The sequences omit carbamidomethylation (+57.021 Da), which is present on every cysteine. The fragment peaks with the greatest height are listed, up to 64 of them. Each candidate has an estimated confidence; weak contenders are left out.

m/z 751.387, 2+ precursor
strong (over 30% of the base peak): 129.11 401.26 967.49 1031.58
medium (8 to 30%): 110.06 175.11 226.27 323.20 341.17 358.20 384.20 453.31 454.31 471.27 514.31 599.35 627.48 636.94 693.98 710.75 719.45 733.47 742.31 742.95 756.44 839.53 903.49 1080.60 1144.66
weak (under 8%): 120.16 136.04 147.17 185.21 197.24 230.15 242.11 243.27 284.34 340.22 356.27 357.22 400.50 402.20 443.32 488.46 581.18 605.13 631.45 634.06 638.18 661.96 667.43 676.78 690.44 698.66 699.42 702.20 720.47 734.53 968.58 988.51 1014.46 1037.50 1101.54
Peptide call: DNKLQM[Oxidation]ELIPER
P(correct): 0.99
Theoretical neutral mass: 1500.7606 Da
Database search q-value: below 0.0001
Precursor neutral mass: 1500.759 Da
Peak identities: {"401.26": "y3", "1031.58": "y8", "471.27": "b4", "175.11": "y1", "636.94": "y10²⁺", "453.31": "b4-H2O", "903.49": "y7", "514.31": "y4", "1144.66": "y9", "627.48": "y5", "756.44": "y6", "384.20": "y3-NH3", "693.98": "y11²⁺", "341.17": "b3-NH3", "599.35": "b5", "742.31": "p-H2O²⁺", "358.20": "b3", "1101.54": "b9", "402.20": "y3+i", "340.22": "b3-H2O", "230.15": "b2", "1014.46": "y8-NH3", "443.32": "a4", "988.51": "b8"}

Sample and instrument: Sample: Salmonella phage SPN3US. Conditions of this sample: material: cells; medium: M9CA medium with glucose. The proteins had been digested by trypsin. Instrument: Orbitrap Fusion Lumos. Expect fragment mass errors of up to 0.5 m/z.